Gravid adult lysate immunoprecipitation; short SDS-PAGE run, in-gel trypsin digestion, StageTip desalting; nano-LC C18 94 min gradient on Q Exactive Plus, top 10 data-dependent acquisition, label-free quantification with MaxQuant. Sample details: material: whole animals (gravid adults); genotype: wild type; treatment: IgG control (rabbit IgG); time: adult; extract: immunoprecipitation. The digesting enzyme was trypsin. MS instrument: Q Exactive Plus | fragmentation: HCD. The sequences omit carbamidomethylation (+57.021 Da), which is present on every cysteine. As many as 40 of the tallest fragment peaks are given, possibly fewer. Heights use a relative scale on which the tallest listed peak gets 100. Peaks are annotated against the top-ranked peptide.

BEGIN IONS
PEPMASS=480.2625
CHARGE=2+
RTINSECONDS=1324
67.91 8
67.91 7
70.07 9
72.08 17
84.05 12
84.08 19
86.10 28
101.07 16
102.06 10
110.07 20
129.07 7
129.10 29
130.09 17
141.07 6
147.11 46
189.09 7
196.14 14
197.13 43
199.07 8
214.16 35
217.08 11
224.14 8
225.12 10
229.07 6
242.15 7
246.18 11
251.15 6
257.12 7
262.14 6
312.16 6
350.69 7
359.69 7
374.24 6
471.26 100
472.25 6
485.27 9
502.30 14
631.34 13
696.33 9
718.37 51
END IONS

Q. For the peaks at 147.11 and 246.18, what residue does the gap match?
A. The spacing comes out at 99.07. That corresponds to valine (V), residue mass 99.07.

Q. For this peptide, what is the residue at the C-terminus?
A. Lysine, symbol K.

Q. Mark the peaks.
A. y1 (147.11), y2 (246.18), y3 (374.24), y4 (502.30), y5 (631.34), y6 (718.37), y6 2+ (359.69), b2 (242.15), y1-H2O (129.10), y1-NH3 (130.09), y4-NH3 (485.27), y6-H2O 2+ (350.69), b2-H2O (224.14), b2-NH3 (225.12), b3-NH3 (312.16), b6-H2O (696.33), a1 (101.07), a2 (214.16), parent-H2O 2+ (471.26), int. SE-CO (189.09), int. SE-H2O (199.07), int. SE (217.08), int. QQ (257.12), Imm-V (72.08), Imm-E-H2O (84.05), Imm-K-NH3 (84.08), Imm-L/I (86.10), Imm-E (102.06)

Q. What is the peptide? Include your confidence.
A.
1. QLSEQQVK - very high, 99%

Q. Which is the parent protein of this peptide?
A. Mua-3 (WBGene00090464, A0A2A6BRB5, Pristionchus pacificus), residues 4116 to 4123 (other genes whose proteins hold it: 15).

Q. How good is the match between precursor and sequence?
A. A theoretical m/z of 480.2615 puts the error at +2.2 ppm.